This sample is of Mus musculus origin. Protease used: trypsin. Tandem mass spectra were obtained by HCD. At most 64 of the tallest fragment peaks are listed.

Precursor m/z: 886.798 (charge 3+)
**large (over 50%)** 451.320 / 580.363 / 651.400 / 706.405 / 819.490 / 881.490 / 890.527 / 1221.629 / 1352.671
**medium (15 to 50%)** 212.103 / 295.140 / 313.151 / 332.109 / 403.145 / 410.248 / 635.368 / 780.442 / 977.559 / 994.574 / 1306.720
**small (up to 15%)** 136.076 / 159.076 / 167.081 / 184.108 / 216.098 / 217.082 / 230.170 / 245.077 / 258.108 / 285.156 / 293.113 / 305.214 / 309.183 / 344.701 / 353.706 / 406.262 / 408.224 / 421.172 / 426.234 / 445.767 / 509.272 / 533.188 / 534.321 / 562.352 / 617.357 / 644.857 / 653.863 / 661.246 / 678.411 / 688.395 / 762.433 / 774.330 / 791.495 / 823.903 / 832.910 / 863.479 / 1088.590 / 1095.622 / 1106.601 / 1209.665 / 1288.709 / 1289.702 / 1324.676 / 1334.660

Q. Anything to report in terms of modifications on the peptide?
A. Yes, record a TMTpro tag on the N-terminus and a TMTpro tag on K19.

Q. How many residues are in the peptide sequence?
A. Its length is 19 residues.

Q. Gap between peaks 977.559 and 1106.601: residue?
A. Delta = 129.042; match: glutamate (E) (residue mass 129.043).

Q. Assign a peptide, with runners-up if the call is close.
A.
1. (tmtpro)-TQTAIASEDMPNTLTEAEK(tmtpro) (99%)

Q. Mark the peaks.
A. 159.08 int. AS, 184.11 int. PN-CO, 212.10 int. PN, 216.10 int. NT, 217.08 int. SE, 245.08 int. ED, 295.14 int. PNT-H2O, 305.21 cleaved tag, 313.15 int. PNT, 332.11 int. SED, 403.15 int. ASED, 406.26 b1, 426.23 int. PNTL, 451.32 y1, 534.32 b2, 562.35 y2-H2O, 580.36 y2, 617.36 b3-H2O, 635.37 b3, 644.86 y9-H2O 2+, 651.40 y3, 653.86 y9 2+, 678.41 a4, 688.40 b4-H2O, 706.41 b4, 762.43 y4-H2O, 780.44 y4, 791.50 a5, 819.49 b5, 832.91 y12-NH3 2+, 863.48 y5-H2O, 881.49 y5, 890.53 b6, 977.56 b7, 994.57 y6, 1088.59 b8-H2O, 1095.62 y7, 1106.60 b8, 1209.67 y8, 1221.63 b9, 1288.71 y9-H2O, 1289.70 y9-NH3, 1306.72 y9, 1324.68 a10, 1334.66 b10-H2O, 1352.67 b10